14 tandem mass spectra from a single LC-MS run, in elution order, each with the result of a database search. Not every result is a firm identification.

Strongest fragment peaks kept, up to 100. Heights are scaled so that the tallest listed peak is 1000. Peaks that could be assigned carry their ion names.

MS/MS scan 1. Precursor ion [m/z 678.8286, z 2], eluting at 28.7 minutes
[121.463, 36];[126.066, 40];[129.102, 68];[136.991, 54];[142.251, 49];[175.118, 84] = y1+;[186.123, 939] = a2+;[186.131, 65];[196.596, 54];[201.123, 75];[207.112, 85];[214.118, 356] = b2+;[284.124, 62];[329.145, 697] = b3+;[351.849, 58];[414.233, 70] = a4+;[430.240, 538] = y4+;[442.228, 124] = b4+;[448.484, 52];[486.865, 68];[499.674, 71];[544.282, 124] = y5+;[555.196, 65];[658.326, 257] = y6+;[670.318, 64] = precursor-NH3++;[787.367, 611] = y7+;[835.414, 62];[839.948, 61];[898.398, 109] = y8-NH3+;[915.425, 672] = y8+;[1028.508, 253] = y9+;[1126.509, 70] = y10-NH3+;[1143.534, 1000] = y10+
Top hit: [Carbamidomethyl]-GVDLQENNPASR
Confidence: 70%

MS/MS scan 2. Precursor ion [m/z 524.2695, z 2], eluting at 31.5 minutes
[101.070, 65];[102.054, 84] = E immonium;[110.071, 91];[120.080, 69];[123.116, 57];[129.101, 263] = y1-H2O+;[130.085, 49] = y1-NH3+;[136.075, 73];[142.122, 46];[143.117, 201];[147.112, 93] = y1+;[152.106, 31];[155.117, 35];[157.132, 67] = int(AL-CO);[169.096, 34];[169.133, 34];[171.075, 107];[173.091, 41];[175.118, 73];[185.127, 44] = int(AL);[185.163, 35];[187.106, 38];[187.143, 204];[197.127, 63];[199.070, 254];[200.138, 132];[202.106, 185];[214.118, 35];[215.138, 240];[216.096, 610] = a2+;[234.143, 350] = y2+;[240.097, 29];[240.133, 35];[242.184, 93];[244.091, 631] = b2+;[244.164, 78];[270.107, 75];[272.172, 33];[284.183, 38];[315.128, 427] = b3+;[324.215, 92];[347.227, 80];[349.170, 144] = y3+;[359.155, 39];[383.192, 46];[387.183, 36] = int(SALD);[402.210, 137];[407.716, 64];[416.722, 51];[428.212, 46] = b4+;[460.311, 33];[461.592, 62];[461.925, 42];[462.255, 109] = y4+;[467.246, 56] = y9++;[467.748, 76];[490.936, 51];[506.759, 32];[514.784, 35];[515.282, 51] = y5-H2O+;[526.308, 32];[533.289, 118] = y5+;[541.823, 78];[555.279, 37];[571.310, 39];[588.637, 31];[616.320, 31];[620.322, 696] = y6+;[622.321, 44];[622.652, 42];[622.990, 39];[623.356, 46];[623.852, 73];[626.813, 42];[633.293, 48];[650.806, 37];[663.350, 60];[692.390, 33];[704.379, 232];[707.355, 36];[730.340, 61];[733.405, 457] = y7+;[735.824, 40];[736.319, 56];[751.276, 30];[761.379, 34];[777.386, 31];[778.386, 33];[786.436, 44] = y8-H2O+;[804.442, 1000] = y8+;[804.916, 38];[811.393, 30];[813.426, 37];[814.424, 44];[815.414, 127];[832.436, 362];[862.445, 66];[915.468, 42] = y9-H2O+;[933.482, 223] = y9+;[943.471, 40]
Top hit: [Carbamidomethyl]-GEALSALDSK
Confidence: 85%
Protein's organism: Homo sapiens

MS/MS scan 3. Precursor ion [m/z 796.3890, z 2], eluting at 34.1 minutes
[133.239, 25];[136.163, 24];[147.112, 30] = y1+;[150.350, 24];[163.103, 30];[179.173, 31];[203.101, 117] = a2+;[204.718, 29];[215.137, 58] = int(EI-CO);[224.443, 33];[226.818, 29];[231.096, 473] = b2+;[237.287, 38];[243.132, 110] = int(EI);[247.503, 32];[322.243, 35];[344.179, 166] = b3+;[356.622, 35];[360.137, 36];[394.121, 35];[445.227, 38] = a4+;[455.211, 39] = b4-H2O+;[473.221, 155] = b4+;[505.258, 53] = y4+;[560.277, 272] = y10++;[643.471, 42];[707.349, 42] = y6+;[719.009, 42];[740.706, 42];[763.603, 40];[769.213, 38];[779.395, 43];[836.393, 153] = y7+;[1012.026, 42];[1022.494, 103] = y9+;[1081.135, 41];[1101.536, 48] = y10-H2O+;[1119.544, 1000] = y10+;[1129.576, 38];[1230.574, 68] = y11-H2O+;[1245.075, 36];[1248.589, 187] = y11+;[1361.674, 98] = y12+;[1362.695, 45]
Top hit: TEIEPSVETTTQEK
Confidence: 99%
Protein's organism: Homo sapiens

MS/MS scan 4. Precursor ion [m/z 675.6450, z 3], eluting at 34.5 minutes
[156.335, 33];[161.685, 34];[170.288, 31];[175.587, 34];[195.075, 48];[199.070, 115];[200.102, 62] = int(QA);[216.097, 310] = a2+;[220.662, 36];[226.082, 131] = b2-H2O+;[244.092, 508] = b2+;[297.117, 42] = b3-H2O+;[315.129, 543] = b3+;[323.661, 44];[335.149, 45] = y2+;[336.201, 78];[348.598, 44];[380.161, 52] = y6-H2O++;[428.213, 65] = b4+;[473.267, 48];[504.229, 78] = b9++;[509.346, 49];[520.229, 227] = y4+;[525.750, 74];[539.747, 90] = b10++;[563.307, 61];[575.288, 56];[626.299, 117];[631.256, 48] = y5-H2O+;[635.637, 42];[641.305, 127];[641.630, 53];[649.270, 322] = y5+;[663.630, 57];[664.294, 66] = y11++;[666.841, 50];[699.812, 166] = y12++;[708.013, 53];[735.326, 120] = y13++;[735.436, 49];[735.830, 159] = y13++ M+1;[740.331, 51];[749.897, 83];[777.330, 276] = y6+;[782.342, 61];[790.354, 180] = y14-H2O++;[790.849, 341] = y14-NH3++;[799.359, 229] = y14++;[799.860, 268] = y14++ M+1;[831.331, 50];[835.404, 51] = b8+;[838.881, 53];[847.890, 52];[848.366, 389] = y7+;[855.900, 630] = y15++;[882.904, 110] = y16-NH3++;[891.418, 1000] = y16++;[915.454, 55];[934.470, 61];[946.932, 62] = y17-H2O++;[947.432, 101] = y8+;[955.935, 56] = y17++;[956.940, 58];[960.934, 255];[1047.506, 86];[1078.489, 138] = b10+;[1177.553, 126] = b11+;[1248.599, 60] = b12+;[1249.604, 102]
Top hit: NEAIQAAHD[Carbamidomethyl]AVAQEGQC[Carbamidomethyl]R
Confidence: 45%
Other contenders: NEAIQAAH[Carbamidomethyl]DAVAQEGQC[Carbamidomethyl]R - 25%

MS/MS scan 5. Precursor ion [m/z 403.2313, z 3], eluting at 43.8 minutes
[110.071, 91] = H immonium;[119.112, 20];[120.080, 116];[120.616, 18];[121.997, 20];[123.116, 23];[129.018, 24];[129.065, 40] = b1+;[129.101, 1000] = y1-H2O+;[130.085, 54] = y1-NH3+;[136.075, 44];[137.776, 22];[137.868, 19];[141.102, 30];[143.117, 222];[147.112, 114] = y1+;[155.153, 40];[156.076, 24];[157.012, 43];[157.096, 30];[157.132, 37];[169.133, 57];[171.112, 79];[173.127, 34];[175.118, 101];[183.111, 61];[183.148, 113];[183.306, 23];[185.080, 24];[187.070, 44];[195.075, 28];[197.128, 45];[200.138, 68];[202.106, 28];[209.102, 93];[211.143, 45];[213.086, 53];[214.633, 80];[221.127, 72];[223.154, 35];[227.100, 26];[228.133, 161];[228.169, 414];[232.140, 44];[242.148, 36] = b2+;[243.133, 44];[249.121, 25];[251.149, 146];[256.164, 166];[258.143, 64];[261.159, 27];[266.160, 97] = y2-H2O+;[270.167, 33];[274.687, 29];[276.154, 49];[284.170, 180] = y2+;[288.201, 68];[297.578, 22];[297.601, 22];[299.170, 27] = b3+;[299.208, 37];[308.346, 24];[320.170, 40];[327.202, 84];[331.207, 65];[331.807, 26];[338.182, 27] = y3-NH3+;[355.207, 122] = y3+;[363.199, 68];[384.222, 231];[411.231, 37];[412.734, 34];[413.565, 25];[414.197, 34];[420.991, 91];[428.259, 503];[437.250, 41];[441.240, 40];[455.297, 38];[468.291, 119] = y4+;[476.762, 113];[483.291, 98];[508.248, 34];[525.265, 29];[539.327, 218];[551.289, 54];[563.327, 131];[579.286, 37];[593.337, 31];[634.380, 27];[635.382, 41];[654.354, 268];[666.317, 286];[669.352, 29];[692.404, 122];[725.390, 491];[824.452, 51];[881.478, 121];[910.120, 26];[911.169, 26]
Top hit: [Carbamidomethyl]-ALGSLPSGLAHK
Confidence: 35%

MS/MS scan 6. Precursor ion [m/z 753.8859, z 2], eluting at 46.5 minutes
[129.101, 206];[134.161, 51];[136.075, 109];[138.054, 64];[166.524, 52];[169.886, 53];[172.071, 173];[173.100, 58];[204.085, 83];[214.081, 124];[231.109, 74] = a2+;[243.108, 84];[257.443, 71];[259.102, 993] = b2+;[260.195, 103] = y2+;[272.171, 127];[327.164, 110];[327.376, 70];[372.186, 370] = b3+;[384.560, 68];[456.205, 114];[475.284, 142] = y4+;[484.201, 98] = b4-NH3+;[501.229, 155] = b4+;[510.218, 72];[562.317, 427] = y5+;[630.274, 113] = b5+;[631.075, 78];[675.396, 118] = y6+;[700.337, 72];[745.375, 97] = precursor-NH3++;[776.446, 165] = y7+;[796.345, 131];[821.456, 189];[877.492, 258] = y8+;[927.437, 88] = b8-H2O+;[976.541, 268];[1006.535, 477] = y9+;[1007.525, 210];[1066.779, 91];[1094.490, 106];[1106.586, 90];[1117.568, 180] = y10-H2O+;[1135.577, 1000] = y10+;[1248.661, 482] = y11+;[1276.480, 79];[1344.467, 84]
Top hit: [Carbamidomethyl]-SNIEETTISSQKI
Confidence: 65%

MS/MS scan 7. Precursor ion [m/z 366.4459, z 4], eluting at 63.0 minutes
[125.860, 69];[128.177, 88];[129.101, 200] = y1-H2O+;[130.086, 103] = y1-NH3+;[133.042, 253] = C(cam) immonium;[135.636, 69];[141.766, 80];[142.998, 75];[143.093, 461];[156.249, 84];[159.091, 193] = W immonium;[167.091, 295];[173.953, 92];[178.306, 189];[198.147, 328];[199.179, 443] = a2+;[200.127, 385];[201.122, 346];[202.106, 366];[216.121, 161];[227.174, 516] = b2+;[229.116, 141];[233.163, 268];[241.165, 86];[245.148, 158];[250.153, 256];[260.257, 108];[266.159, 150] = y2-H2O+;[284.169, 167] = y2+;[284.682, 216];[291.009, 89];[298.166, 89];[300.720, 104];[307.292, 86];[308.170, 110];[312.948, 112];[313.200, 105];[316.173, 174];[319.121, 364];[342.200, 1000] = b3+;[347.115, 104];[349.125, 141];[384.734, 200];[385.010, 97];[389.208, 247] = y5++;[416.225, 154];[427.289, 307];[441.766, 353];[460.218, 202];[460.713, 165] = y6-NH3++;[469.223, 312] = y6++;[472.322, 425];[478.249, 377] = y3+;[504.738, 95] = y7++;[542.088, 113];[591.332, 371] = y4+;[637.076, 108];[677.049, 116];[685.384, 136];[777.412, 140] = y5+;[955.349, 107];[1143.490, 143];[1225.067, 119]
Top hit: LLDIAC[Carbamidomethyl]WIH[Carbamidomethyl]HK
Confidence: 75%

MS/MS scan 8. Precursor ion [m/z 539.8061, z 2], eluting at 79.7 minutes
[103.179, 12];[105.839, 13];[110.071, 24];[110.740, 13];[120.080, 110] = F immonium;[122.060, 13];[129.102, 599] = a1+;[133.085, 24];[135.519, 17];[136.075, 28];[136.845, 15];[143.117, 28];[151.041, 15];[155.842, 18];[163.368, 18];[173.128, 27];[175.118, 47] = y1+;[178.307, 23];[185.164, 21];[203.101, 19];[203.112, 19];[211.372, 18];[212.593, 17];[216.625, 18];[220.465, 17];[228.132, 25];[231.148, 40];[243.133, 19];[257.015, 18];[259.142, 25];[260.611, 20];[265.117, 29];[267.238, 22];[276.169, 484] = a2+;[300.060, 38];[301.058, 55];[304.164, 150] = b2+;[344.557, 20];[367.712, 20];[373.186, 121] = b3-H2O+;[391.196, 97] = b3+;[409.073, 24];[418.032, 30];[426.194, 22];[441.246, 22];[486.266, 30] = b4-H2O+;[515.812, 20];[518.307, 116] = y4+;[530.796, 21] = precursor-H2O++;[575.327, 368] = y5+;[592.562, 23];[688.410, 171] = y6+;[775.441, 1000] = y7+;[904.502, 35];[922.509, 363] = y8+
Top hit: [Carbamidomethyl]-VFSIGPVFR
Confidence: 80%

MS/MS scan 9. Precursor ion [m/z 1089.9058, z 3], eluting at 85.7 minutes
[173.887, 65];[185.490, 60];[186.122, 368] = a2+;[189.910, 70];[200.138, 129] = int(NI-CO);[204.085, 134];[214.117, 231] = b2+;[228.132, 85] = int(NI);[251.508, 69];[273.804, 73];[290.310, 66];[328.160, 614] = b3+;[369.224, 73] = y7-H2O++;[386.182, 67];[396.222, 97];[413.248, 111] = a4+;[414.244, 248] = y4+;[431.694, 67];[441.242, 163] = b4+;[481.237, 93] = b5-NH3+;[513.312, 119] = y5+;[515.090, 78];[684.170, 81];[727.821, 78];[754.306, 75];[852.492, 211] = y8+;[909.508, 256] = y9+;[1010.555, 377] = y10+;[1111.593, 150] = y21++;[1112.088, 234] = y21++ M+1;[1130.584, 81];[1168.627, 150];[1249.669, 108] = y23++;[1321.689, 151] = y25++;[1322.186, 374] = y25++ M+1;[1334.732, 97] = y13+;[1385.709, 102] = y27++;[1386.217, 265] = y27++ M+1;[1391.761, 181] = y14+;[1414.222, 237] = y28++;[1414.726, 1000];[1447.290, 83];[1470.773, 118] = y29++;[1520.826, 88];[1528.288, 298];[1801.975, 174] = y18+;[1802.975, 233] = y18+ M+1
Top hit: [Carbamidomethyl]-GVNIGGAGSYIYEKPLAEGPQVTGPIEVPAAR
Confidence: 70%

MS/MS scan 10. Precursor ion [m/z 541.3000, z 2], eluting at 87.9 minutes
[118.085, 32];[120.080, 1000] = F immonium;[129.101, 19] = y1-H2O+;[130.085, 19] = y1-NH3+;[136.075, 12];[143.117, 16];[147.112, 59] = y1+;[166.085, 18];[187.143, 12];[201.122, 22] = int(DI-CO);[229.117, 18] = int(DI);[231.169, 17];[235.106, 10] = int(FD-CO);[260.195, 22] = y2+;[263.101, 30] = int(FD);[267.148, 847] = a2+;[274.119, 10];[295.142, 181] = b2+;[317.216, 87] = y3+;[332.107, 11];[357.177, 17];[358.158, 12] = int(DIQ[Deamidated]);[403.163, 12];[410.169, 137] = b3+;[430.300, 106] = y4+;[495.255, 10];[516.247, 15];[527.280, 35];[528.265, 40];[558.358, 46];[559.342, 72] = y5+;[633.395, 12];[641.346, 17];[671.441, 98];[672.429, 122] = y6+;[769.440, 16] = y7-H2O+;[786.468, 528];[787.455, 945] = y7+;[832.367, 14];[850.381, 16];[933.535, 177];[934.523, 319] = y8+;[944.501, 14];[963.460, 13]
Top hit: FFDIQ[Deamidated]LGIK
Confidence: 98%
Protein's organism: Homo sapiens

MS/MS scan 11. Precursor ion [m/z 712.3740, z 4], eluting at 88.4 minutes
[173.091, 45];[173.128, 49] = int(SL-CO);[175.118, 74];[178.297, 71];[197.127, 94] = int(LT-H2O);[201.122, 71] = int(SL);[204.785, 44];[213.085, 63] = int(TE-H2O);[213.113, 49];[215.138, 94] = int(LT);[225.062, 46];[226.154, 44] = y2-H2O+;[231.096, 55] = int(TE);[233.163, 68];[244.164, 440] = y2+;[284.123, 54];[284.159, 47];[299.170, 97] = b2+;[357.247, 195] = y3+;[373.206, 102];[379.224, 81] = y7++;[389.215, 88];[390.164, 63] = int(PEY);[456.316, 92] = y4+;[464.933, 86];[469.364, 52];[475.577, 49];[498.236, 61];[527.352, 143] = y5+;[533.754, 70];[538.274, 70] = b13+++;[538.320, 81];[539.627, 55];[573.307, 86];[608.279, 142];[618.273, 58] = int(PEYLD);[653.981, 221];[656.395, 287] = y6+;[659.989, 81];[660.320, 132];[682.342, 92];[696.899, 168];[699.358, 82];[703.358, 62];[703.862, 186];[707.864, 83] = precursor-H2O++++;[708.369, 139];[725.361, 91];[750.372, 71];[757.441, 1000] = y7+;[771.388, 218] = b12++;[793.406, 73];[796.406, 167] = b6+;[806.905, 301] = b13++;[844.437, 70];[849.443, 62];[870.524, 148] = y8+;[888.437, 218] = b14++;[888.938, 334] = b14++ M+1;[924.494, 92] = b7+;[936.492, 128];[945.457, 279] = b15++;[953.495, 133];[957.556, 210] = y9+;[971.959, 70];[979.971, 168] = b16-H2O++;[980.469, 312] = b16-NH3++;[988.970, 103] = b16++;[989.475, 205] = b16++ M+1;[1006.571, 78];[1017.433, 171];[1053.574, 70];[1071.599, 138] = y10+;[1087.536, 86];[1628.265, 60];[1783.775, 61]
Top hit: [Carbamidomethyl]-IQFHNVKPEYLDAYNSLTEAVLPK
Confidence: 70%

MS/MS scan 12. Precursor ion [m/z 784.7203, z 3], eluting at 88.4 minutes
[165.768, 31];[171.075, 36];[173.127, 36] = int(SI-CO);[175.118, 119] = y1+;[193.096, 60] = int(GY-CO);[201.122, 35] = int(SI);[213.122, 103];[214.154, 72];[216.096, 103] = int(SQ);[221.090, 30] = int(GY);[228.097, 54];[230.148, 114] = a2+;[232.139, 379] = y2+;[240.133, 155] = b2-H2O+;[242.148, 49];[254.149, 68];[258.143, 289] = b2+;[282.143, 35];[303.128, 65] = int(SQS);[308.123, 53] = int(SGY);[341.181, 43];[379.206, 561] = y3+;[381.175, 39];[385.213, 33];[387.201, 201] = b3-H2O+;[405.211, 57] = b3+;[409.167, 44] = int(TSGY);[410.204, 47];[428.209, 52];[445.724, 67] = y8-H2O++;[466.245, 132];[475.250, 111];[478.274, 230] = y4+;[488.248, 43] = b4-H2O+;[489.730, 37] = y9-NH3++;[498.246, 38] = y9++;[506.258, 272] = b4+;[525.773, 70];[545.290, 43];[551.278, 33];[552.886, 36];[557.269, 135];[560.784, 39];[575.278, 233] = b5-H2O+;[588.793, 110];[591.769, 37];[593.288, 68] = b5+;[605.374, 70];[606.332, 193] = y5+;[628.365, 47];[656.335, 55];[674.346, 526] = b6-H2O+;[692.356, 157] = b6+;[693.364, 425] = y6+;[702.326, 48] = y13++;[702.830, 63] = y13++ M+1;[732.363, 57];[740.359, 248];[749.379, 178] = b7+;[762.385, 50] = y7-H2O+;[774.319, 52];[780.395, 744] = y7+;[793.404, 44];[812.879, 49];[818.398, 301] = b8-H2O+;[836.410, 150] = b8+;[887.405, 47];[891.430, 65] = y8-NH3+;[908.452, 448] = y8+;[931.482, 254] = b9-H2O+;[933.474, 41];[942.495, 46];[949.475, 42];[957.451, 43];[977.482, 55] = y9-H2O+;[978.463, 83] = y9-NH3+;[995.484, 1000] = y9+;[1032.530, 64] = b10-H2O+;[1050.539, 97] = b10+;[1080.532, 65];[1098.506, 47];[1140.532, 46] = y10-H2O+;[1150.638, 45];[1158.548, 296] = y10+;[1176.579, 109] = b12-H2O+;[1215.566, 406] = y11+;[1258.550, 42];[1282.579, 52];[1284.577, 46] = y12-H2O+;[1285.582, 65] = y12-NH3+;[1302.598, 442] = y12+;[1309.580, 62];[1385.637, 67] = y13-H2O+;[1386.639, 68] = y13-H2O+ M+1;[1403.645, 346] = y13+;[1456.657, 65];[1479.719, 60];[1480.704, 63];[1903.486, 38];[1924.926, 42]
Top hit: [Carbamidomethyl]-LSFTSVGSITSGYSQSSQVFGR
Confidence: 65%

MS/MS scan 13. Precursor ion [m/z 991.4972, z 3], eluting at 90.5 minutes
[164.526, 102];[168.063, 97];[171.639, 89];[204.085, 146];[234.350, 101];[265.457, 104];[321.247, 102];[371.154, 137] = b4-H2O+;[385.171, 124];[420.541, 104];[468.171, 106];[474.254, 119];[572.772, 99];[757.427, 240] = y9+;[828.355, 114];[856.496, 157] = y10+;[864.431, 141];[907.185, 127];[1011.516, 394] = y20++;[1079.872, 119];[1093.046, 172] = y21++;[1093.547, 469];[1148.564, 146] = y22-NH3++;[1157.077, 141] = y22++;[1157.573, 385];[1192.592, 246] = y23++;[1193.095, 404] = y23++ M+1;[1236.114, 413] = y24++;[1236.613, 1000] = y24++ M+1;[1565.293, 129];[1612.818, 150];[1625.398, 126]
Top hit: VSDSISAQYPVVDH[Carbamidomethyl]EFDAVVVGAGGAGLR
Confidence: 20%
Other contenders: VSDSISAQYPVVDHEFD[Carbamidomethyl]AVVVGAGGAGLR - 5%; VSDSISAQYPVVDHE[Carbamidomethyl]FDAVVVGAGGAGLR - 5%; VSDSISAQYPVVD[Carbamidomethyl]HEFDAVVVGAGGAGLR - 5%

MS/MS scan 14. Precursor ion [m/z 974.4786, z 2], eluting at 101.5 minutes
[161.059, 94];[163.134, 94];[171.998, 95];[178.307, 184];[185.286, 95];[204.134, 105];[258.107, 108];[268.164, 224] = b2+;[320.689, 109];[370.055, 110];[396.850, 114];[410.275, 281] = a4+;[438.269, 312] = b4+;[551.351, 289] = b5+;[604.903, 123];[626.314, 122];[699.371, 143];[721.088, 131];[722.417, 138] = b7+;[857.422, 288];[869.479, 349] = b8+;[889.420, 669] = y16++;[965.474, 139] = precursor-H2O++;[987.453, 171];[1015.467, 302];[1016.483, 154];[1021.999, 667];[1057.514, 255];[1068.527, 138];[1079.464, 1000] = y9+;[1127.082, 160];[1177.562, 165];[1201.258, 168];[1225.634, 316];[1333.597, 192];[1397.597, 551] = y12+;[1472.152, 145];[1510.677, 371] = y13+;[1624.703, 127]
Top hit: [Carbamidomethyl]-LPGLLGNFP[Oxidation]GPFEEEMK
Confidence: 20%
Other contenders: [Carbamidomethyl]-LPGLLGNFPGPFEEEM[Oxidation]K - 15%

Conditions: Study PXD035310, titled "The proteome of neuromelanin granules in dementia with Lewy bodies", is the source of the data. The sample was sourced from Homo sapiens. Exploratory study of the proteome of neuromelanin granules and the surrounding substantia nigra tissue, isolated by laser microdissection from post-mortem brains of dementia with Lewy bodies cases and healthy controls. Global label-free data-dependent proteomics was validated by targeted parallel reaction monitoring. Cleavage enzyme: trypsin. MS/MS on Orbitrap Fusion Lumos, fragmentation by HCD.